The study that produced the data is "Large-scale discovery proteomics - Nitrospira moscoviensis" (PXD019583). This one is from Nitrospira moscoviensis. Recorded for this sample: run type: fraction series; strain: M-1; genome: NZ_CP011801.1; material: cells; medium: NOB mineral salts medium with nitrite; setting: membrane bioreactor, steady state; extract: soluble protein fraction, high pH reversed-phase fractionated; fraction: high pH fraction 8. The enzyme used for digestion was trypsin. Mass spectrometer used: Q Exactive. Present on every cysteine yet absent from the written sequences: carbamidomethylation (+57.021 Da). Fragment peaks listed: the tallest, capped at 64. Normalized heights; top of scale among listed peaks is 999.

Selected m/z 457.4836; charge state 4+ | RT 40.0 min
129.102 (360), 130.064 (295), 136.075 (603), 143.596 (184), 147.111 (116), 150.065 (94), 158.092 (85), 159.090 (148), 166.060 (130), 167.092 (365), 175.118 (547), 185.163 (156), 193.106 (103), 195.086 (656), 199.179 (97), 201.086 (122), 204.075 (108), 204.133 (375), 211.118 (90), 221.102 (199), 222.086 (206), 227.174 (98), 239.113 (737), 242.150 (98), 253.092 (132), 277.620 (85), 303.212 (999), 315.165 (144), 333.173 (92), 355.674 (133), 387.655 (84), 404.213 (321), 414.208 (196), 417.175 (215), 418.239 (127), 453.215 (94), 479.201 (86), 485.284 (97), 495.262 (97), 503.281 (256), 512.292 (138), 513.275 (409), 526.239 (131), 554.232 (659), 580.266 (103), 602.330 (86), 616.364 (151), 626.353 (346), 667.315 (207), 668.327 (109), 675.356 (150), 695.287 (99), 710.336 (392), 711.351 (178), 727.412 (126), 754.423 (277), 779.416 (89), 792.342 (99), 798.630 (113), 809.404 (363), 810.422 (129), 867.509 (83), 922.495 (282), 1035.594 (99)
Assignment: THPGFDHIIVYEDKR
Reliability: near certain
Competing matches: none
PTMs: none; Monoisotopic mass: 1825.9111 Da; Cleavages seen: 8 of 14; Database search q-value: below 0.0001; Protein match: lipopolysaccharide heptosyltransferase II (gmhB, A0A0K2GGF9); Protein positions: 67-81; Neutral mass: 1825.905 Da; Order not fixed by the main ion series: T1-H2, P3-H7, Y11-E12
Ion assignments: 303.21 (y2+), 239.11 (b2+), 554.23 (int. PGFDH), 136.08 (immonium Y), 175.12 (y1+), 809.40 (y6+), 922.50 (y7+), 417.18 (int. PGFD), 667.32 (int. PGFDHI), 221.10 (b2-H2O+), 143.60 (y2-NH3++), 355.67 (y5++), 418.24 (y3+), 792.34 (b7+), 453.22 (b8++), 211.12 (a2+), 158.09 (y1-NH3+)